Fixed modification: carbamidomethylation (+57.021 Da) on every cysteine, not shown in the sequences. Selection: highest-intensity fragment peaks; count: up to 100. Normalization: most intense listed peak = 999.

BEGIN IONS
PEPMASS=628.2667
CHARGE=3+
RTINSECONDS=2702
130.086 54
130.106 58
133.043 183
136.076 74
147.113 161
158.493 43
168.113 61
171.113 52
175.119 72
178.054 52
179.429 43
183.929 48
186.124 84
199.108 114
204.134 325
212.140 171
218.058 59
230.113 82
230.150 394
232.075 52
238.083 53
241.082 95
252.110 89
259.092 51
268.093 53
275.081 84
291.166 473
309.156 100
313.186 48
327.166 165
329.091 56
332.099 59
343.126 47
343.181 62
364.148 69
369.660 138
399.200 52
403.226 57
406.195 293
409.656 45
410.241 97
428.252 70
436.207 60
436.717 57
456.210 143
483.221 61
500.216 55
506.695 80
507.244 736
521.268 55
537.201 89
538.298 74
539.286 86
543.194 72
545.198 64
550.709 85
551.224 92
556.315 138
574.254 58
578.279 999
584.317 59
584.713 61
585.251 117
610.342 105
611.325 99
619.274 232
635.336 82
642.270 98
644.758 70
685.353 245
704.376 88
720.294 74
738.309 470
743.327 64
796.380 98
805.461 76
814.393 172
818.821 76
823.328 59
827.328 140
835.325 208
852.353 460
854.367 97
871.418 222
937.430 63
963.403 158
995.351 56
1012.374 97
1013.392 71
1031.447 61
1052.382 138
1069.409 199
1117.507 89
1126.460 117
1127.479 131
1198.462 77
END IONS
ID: KTPTQEEGCNCATDSGK, high, 99%
Modified residues: only the fixed ones | Theoretical neutral mass: 1881.7833 Da | Explained intensity: 72% | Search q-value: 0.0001 | Source protein: Copper transport protein CTR1 (CTR1, P49573) | Protein positions: 355-371 | Taxon: Saccharomyces cerevisiae
Annotated peaks: 130.086 is y1-NH3, 133.043 is imm C(cam), 147.113 is y1, 171.113 is internal TP-CO, 186.124 is y2-H2O, 199.108 is internal TP, 204.134 is y2, 212.140 is b2-H2O, 218.058 is internal GC, 230.113 is internal TQ, 230.150 is b2, 232.075 is internal CA, 241.082 is internal EE-H2O, 259.092 is internal EE, 275.081 is internal CN, 291.166 is y3, 309.156 is internal PTQ-H2O, 327.166 is internal PTQ, 343.181 is b6++, 369.660 is y7++, 406.195 is y4, 410.241 is b4-H2O, 428.252 is b4, 436.207 is b8++, 456.210 is internal PTQE, 506.695 is y9++, 507.244 is y5, 538.298 is b5-H2O, 539.286 is b5-NH3, 556.315 is b5, 578.279 is y6, 585.251 is internal PTQEE, 642.270 is internal PTQEEG, 644.758 is b11-NH3++, 685.353 is b6, 720.294 is y7-H2O, 738.309 is y7, 796.380 is b7-H2O, 814.393 is b7, 818.821 is y15-NH3++, 827.328 is y15++, 835.325 is y8-NH3, 852.353 is y8, 871.418 is b8, 995.351 is y9-NH3, 1012.374 is y9, 1031.447 is b9, 1052.382 is y10-NH3, 1069.409 is y10, 1127.479 is b10-H2O

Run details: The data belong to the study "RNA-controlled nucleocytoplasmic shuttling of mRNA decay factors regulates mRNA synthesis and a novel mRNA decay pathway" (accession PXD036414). Sample origin: Saccharomyces cerevisiae. Experimental condition: treatment: anti-FLAG pull-down (bait Xrn1-FLAG); extract: SDS-PAGE in-gel tryptic digest. The protease used was trypsin. The instrument in this experiment was Q Exactive; ions were fragmented by HCD.